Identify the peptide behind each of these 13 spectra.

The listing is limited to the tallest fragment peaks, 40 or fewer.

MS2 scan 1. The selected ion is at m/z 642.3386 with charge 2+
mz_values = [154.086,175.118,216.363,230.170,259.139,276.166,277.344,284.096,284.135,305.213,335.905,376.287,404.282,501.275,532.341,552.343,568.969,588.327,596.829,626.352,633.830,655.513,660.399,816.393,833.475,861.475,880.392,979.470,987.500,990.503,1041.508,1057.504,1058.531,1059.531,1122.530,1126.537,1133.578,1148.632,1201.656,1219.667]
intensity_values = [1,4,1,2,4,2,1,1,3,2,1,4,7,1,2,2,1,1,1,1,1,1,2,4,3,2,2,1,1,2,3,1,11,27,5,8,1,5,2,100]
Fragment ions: 175.118 (y1 +R); 276.166 (y2 +T); 880.392 (y7); 404.282 (b1 +[+304.2071]-V); 532.341 (b2 +Q); 660.399 (b3 +Q); 861.475 (b5 +SN); 259.139 (y2-NH3); 816.393 (y7-CH4SO); 990.503 (b6-H2O); 376.287 (a1); 833.475 (a5); 633.830 (precursor-NH3++); 305.213 (intact tag)
Best hit: [+304.2071]-VQQSNM[+15.9949]TR
Estimated probability: 0.90

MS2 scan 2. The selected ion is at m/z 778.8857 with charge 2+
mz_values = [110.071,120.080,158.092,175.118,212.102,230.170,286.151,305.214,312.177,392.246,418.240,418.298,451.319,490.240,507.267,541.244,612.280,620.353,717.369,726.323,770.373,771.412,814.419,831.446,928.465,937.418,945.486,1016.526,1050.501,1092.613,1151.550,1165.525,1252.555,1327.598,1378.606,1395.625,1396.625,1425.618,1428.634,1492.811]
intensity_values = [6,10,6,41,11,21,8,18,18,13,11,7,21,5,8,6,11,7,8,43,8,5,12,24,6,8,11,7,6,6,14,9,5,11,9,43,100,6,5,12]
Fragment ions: 175.118 (y1 +R); 507.267 (y4 +GFQ); 620.353 (y5 +L); 831.446 (y7 +PN); 945.486 (y8 +N); 1016.526 (y9 +A); 1165.525 (y10 +C[+45.9877]); 392.246 (b1 +[+304.2071]-S); 541.244 (b2 +C[+45.9877]); 612.280 (b3 +A); 726.323 (b4 +N); 937.418 (b6 +PN); 1050.501 (b7 +L); 158.092 (y1-NH3); 286.151 (y2-NH3); 490.240 (y4-NH3); 717.369 (y6-NH3); 814.419 (y7-NH3); 928.465 (y8-NH3); 770.373 (precursor-NH3++); 212.102 (internal NP); 120.080 (imm F); 305.214 (intact tag)
Best hit: [+304.2071]-SC[+45.9877]ANPNLGFQR
Estimated probability: 0.90

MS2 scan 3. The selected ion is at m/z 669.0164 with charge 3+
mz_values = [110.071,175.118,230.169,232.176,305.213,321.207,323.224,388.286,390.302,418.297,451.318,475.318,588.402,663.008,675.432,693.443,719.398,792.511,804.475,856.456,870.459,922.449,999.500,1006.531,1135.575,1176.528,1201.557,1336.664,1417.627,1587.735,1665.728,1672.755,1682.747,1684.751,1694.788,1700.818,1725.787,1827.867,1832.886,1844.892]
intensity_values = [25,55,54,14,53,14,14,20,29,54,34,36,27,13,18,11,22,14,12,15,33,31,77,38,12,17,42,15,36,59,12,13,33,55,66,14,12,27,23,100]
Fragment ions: 175.118 (y1 +R); 870.459 (y4 +NC[+45.9877]K[+304.2071]); 999.500 (y5 +E); 1201.557 (y7 +SD); 1417.627 (y9 +SE); 1587.735 (y11 +GL); 418.297 (b1 +[+304.2071]-L); 475.318 (b2 +G); 588.402 (b3 +L); 675.432 (b4 +S); 804.475 (b5 +E); 1006.531 (b7 +SD); 1135.575 (b8 +E); 390.302 (a1); 663.008 (precursor-H2O+++); 305.213 (intact tag)
Best hit: [+304.2071]-LGLSESDENC[+45.9877]K[+304.2071]R
Estimated probability: 0.90

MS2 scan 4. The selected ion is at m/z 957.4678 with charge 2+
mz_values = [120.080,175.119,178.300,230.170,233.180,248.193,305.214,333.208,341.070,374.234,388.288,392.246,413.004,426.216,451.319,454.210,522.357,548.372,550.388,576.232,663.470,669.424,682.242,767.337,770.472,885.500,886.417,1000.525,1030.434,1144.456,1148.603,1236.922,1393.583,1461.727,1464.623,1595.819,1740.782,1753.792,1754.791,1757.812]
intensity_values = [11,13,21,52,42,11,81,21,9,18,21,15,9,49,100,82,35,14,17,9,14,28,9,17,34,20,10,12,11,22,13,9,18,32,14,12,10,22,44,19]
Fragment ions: 451.319 (y1 +K[+304.2071]); 522.357 (y2 +A); 669.424 (y3 +F); 770.472 (y4 +T); 885.500 (y5 +D); 1000.525 (y6 +D); 454.210 (b1 +[+304.2071]-C[+45.9877]); 767.337 (b4 +PSE); 1144.456 (b7 +FDD); 426.216 (a1); 576.232 (internal PSEFD); 120.080 (imm F); 305.214 (intact tag)
Best hit: [+304.2071]-C[+45.9877]PSEFDDTFAK[+304.2071]
Estimated probability: 0.90

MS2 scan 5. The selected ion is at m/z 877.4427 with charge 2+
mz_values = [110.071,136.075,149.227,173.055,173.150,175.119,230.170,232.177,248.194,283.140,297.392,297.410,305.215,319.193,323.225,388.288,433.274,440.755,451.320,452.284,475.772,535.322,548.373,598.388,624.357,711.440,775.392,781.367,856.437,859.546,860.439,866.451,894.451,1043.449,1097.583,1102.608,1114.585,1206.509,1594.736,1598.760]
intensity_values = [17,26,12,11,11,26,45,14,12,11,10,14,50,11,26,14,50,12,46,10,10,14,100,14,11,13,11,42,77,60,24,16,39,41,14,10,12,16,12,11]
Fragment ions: 451.320 (y1 +K[+304.2071]); 548.373 (y2 +P); 711.440 (y3 +Y); 860.439 (y4 +C[+45.9877]); 433.274 (b1 +[+304.2071]-Q); 781.367 (b4 +AC[+45.9877]Q); 894.451 (b5 +L); 1043.449 (b6 +C[+45.9877]); 1206.509 (b7 +Y); 866.451 (a5); 136.075 (imm Y); 305.215 (intact tag)
Best hit: [+304.2071]-QAC[+45.9877]QLC[+45.9877]YPK[+304.2071]
Estimated probability: 0.90

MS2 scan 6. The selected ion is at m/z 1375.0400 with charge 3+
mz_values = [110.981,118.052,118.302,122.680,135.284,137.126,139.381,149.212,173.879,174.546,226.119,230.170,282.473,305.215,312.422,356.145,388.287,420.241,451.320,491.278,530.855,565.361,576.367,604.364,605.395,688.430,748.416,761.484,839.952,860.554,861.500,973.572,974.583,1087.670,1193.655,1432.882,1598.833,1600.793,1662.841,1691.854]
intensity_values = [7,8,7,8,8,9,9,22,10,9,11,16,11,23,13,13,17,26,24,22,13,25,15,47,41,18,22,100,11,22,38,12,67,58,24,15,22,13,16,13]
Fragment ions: 451.320 (y1 +K[+304.2071]); 565.361 (y2 +N); 761.484 (y4 +PV); 860.554 (y5 +V); 1691.854 (y12); 420.241 (b1 +[+304.2071]-D); 491.278 (b2 +A); 604.364 (b3 +L); 576.367 (a3); 305.215 (intact tag)
Best hit: [+304.2071]-DALPEYSTFDVNM[+15.9949]K[+304.2071]PVPQEAC[+45.9877]QEVPVNK[+304.2071]
Estimated probability: 0.90

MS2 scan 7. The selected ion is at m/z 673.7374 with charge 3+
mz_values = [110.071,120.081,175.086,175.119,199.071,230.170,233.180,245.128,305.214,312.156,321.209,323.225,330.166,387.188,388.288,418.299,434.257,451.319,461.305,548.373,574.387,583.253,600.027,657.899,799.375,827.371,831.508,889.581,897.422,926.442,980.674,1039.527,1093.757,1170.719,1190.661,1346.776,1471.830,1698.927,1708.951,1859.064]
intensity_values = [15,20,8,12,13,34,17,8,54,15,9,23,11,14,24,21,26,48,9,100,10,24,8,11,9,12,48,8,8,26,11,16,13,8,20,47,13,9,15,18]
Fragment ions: 451.319 (y1 +K[+304.2071]); 548.373 (y2 +P); 980.674 (y3 +K[+304.2071]); 1093.757 (y4 +I); 434.257 (b1 +[+304.2071]-E); 583.253 (b2 +C[+45.9877]); 827.371 (b4 +PF); 926.442 (b5 +V); 1039.527 (b6 +I); 1471.830 (b7 +K[+304.2071]); 799.375 (a4); 889.581 (internal PFVIK[+304.2071]); 120.081 (imm F); 305.214 (intact tag)
Best hit: [+304.2071]-EC[+45.9877]PFVIK[+304.2071]PK[+304.2071]
Estimated probability: 0.90

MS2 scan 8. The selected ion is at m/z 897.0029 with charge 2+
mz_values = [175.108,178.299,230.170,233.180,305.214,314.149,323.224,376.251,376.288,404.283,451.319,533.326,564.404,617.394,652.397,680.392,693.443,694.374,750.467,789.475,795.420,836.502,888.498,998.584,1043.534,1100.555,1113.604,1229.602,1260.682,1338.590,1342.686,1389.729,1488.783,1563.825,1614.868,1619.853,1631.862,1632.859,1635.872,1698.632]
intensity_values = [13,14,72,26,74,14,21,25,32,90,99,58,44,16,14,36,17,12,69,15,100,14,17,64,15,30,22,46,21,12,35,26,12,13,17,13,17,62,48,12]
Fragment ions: 451.319 (y1 +K[+304.2071]); 564.404 (y2 +L); 693.443 (y3 +E); 750.467 (y4 +G); 998.584 (y6 +TF); 1113.604 (y7 +D); 1260.682 (y8 +F); 1389.729 (y9 +E); 404.283 (b1 +[+304.2071]-V); 533.326 (b2 +E); 680.392 (b3 +F); 795.420 (b4 +D); 1043.534 (b6 +TF); 1100.555 (b7 +G); 1229.602 (b8 +E); 1342.686 (b9 +L); 376.288 (a1); 652.397 (a3); 305.214 (intact tag)
Best hit: [+304.2071]-VEFDTFGELK[+304.2071]
Estimated probability: 0.99

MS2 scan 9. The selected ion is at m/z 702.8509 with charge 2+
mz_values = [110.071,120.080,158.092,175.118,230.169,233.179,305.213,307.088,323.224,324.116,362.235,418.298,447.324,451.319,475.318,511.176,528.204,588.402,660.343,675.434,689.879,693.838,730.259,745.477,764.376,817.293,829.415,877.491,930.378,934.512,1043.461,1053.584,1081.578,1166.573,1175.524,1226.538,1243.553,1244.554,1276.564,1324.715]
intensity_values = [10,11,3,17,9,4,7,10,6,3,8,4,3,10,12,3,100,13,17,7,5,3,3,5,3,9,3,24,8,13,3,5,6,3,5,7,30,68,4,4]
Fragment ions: 175.118 (y1 +R); 324.116 (y2 +C[+45.9877]); 528.204 (y4 +GF); 730.259 (y6 +SD); 817.293 (y7 +S); 930.378 (y8 +I); 1043.461 (y9 +L); 362.235 (b1 +[+304.2071]-G); 475.318 (b2 +L); 588.402 (b3 +I); 675.434 (b4 +S); 877.491 (b6 +SD); 934.512 (b7 +G); 1081.578 (b8 +F); 158.092 (y1-NH3); 307.088 (y2-NH3); 511.176 (y4-NH3); 447.324 (a2); 1053.584 (a8); 693.838 (precursor-H2O++); 120.080 (imm F); 305.213 (intact tag)
Best hit: [+304.2071]-GLISSDGFC[+45.9877]R
Estimated probability: 0.90

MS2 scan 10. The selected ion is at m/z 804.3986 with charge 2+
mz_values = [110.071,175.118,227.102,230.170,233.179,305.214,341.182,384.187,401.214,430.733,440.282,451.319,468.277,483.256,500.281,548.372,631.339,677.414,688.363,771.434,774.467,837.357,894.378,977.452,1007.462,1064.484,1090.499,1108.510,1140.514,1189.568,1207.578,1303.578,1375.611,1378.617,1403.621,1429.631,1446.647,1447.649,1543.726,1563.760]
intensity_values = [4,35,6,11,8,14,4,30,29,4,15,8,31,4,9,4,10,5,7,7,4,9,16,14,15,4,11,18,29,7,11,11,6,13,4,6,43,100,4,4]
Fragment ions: 175.118 (y1 +R); 401.214 (y3 +PE); 500.281 (y4 +V); 771.434 (y7 +GLT); 977.452 (y9 +GC[+45.9877]); 1140.514 (y10 +Y); 468.277 (b1 +[+304.2071]-Y); 631.339 (b2 +Y); 688.363 (b3 +G); 837.357 (b4 +C[+45.9877]); 894.378 (b5 +G); 1007.462 (b6 +L); 1108.510 (b7 +T); 1207.578 (b8 +V); 384.187 (y3-NH3); 483.256 (y4-NH3); 1090.499 (b7-H2O); 1189.568 (b8-H2O); 440.282 (a1); 227.102 (internal PE); 305.214 (intact tag)
Best hit: [+304.2071]-YYGC[+45.9877]GLTVPER
Estimated probability: 0.90

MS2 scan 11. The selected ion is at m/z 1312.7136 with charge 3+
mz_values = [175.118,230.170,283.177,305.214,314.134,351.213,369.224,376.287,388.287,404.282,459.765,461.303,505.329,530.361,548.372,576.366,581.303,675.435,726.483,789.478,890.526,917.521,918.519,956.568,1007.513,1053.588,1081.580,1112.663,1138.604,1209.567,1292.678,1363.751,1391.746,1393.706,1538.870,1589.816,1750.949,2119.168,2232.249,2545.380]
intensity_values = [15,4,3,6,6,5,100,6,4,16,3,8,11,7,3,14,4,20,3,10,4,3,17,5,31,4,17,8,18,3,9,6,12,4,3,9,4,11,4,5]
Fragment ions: 175.118 (y1 +R); 369.224 (y3 +PP); 581.303 (y5 +PD); 1007.513 (y9); 1209.567 (y11 +SD); 1589.816 (y15); 2119.168 (y17 +PK[+304.2071]); 2232.249 (y18 +I); 2545.380 (y21 +PTD); 404.282 (b1 +[+304.2071]-V); 505.329 (b2 +T); 576.366 (b3 +A); 675.435 (b4 +V); 789.478 (b5 +N); 918.519 (b6 +E); 1081.580 (b7 +Y); 1138.604 (b8 +G); 1292.678 (b10 +PG); 1391.746 (b11 +V); 351.213 (y3-H2O); 376.287 (a1); 548.372 (a3); 890.526 (a6); 1053.588 (a7); 1363.751 (a11); 314.134 (internal PTD); 530.361 (internal PK[+304.2071]); 726.483 (internal PK[+304.2071]PV); 956.568 (internal PTDIPK[+304.2071]); 305.214 (intact tag)
Best hit: [+304.2071]-VTAVNEYGPGVPTDIPK[+304.2071]PVLASDPLSEPDPPR
Estimated probability: 0.99

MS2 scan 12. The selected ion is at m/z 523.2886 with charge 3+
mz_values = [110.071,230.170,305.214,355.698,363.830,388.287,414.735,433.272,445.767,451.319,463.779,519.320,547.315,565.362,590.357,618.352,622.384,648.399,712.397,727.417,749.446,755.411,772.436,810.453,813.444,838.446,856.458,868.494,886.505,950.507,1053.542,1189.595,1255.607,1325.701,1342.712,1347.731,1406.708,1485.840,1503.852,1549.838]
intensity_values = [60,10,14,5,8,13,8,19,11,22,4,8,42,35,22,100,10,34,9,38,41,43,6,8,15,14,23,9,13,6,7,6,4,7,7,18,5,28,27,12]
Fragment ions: 451.319 (y1 +K[+304.2071]); 565.362 (y2 +N); 712.397 (y3 +M[+15.9949]); 813.444 (y4 +T); 950.507 (y5 +H); 433.272 (b1 +[+304.2071]-Q); 547.315 (b2 +N); 618.352 (b3 +A); 755.411 (b4 +H); 856.458 (b5 +T); 648.399 (y3-CH4SO); 749.446 (y4-CH4SO); 886.505 (y5-CH4SO); 838.446 (b5-H2O); 1053.542 (b7-CH4SO); 519.320 (a2); 590.357 (a3); 727.417 (a4); 110.071 (imm H); 305.214 (intact tag)
Best hit: [+304.2071]-QNAHTM[+15.9949]NK[+304.2071]
Estimated probability: 0.99

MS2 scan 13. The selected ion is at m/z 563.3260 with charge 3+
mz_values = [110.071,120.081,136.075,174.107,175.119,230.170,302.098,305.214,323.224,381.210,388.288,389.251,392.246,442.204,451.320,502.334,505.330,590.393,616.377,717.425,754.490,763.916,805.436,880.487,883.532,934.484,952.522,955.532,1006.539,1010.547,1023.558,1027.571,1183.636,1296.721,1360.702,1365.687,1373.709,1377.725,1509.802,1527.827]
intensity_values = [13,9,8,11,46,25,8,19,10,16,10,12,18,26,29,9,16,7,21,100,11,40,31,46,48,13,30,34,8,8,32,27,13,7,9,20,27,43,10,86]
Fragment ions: 175.119 (y1 +R); 754.490 (y3 +FK[+304.2071]); 883.532 (y4 +E); 1183.636 (y7 +GQD); 1296.721 (y8 +I); 392.246 (b1 +[+304.2071]-S); 505.330 (b2 +I); 805.436 (b5 +GQD); 934.484 (b6 +E); 590.393 (y2-NH3); 120.081 (imm F); 305.214 (intact tag)
Best hit: [+304.2071]-SIGQDEFK[+304.2071]R
Estimated probability: 0.99

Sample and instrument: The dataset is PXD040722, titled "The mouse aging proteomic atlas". The sample derives from Mus musculus. Protein digestion was performed with trypsin. Instrument used: Orbitrap Fusion Lumos.